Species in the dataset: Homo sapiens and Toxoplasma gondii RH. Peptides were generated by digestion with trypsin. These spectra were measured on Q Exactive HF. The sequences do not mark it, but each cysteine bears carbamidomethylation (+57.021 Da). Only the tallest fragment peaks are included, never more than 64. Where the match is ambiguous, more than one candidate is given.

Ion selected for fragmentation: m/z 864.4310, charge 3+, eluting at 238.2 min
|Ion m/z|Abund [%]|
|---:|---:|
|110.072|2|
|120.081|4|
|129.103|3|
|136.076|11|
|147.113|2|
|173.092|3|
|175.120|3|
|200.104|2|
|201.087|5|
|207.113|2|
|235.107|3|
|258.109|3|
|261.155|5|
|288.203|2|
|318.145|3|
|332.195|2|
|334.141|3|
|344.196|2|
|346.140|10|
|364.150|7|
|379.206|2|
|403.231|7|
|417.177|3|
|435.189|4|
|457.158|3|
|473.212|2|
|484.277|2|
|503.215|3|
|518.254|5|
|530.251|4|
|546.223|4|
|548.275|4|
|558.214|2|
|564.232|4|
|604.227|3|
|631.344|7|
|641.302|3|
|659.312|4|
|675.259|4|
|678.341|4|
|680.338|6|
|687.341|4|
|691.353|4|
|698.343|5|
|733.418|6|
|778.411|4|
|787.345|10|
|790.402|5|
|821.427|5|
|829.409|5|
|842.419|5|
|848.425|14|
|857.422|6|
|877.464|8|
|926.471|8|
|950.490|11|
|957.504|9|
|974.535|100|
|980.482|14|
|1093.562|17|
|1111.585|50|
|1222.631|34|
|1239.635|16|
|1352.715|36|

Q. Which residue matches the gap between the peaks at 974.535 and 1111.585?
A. Measured gap 137.050 versus residue mass 137.059: a match to histidine (H).

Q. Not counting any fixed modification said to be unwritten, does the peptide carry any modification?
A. No, none to report.

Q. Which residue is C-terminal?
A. The residue is lysine (K).

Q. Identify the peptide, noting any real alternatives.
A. EAYAQETDFALLQHPFVLDAANK 0.98

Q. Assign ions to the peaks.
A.
147.113: y1
261.155: y2
332.195: y3
403.231: y4
518.254: y5
631.344: y6
877.464: y8
974.535: y9
1111.585: y10
1239.635: y11
1352.715: y12
733.418: y13²⁺
950.490: y17²⁺
201.087: b2
364.150: b3
435.189: b4
129.103: y1-H2O
957.504: y9-NH3
1093.562: y10-H2O
1222.631: y11-NH3
346.140: b3-H2O
417.177: b4-H2O
546.223: b5-NH3
675.259: b6-NH3
173.092: a2
200.104: internal AQ
207.113: internal AY-CO
235.107: internal AY
258.109: internal QE
334.141: internal DFA
344.196: internal PFV
379.206: internal LQH
110.072: imm. H
120.081: imm. F
136.076: imm. Y